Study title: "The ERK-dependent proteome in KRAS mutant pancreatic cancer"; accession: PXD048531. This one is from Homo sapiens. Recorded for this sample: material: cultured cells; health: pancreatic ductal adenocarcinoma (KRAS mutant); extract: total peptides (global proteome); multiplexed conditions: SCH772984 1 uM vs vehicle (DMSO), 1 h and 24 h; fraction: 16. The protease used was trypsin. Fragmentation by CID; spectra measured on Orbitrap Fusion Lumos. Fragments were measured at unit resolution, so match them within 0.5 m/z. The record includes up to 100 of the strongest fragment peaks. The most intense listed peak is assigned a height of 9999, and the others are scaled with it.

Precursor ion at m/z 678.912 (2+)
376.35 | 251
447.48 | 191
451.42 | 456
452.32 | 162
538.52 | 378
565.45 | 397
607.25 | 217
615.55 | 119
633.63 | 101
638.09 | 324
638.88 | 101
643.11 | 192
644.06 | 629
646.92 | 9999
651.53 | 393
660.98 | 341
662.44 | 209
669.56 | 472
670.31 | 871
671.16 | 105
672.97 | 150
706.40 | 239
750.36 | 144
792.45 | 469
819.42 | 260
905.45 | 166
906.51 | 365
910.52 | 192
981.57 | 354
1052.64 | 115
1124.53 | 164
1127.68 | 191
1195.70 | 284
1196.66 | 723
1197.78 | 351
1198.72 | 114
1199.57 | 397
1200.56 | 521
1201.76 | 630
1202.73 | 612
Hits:
  (+304.21)-AAC(+57.02)VLSK(+304.21) 0.99
Monoisotopic mass: 1355.8092 Da
Intensity explained: 14%
Backbone bonds with an ion: 5 of 6
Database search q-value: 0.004
Species: Homo sapiens
Measured neutral mass: 1355.809 Da
Specificity: one end was not made by the enzyme
Peak identities: [(376.35, "b1"), (451.42, "y1"), (452.32, "y1 isotope"), (538.52, "y2"), (607.25, "b3"), (651.53, "y3"), (706.40, "b4"), (819.42, "b5"), (906.51, "b6"), (981.57, "y6")]